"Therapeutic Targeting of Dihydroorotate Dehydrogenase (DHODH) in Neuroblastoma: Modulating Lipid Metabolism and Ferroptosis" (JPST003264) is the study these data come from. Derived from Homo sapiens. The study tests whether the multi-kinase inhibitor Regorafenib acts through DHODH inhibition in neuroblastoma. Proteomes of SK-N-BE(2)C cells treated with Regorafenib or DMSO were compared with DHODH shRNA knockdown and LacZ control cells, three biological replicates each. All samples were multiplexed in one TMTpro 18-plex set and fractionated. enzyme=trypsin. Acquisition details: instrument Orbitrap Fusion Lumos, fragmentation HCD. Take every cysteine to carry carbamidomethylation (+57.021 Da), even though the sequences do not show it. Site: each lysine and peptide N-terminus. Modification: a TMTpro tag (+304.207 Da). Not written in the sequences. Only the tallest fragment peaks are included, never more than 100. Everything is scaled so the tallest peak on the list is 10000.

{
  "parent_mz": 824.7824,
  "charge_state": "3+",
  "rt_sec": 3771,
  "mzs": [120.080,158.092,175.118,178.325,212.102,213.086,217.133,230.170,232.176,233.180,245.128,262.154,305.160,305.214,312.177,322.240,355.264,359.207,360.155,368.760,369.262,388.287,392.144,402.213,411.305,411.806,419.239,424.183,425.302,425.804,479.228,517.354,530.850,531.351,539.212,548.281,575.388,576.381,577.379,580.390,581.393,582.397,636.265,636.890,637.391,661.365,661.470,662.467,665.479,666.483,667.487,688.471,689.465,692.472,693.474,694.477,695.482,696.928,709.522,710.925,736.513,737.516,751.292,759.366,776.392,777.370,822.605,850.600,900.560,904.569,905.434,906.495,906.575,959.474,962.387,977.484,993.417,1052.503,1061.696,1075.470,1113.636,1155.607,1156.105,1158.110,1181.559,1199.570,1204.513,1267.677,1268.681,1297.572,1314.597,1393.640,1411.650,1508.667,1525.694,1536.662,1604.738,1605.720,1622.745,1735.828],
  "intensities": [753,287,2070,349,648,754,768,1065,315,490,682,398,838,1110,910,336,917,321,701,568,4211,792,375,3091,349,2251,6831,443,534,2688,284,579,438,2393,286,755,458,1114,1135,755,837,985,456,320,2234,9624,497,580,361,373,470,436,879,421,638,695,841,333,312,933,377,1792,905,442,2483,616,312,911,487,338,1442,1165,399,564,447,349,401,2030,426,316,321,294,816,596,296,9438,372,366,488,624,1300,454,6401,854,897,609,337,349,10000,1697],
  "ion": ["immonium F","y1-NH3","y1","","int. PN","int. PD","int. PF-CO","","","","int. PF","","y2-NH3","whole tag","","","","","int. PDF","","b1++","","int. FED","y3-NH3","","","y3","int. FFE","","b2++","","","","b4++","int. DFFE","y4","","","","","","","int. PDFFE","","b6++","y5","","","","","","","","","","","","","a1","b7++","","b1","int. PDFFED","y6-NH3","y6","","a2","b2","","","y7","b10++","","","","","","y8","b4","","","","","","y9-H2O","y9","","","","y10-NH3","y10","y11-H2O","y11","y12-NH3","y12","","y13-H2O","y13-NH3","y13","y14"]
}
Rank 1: KIPNPDFFEDLEPFR [99%]
Mods: only the fixed ones
Precursor error: -3.7 ppm
Bonds covered: 13 of 14
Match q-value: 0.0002
Taxon: Homo sapiens
Stretches of unproven order: P13-F14